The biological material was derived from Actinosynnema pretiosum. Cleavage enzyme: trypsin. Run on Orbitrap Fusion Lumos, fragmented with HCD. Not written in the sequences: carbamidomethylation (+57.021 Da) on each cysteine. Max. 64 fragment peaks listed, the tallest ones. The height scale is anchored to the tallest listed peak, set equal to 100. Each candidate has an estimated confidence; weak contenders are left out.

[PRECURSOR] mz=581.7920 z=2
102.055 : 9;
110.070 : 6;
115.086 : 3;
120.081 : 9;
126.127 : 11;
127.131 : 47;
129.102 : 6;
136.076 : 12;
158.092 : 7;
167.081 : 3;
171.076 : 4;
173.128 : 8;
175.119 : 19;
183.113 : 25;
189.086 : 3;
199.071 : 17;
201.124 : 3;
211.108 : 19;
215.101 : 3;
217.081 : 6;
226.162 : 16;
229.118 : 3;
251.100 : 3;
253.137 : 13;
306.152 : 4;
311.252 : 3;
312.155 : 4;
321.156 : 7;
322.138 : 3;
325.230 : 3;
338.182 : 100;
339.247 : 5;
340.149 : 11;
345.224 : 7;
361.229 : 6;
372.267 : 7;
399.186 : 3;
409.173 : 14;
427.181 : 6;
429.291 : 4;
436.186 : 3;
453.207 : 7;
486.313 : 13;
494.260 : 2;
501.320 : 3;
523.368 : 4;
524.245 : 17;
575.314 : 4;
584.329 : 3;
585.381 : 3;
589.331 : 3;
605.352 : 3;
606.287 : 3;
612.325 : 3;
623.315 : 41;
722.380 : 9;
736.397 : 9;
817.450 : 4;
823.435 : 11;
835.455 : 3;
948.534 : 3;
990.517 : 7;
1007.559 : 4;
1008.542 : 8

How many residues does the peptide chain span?
Residues: 10.

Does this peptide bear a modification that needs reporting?
Reportable modification: yes; cyclisation to pyroglutamate on the N-terminus.

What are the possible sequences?
(pyro)-QVESIVADYR
Estimated confidence: 0.99

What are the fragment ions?
imm. E 102.055, imm. Y 136.076, y1-NH3 158.092, int SI-CO 173.128, y1 175.119, a2 183.113, int ES-CO 189.086, int ES-H2O 199.071, int SI 201.124, b2 211.108, int ES 217.081, int VE 229.118, y2-NH3 321.156, b3-H2O 322.138, y2 338.182, b3 340.149, a4 399.186, b4-H2O 409.173, b4 427.181, y3-NH3 436.186, y3 453.207, y4 524.245, y5-NH3 606.287, y5 623.315, y6 736.397, y7 823.435

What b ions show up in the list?
b2, b3 and b4.

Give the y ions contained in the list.
y1, y2, y3, y4, y5, y6 and y7.

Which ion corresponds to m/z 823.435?
The peak at m/z 823.435 is assigned to y7, which represents the last 7 residues (SIVADYR), charge 1+.

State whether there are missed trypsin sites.
It has none.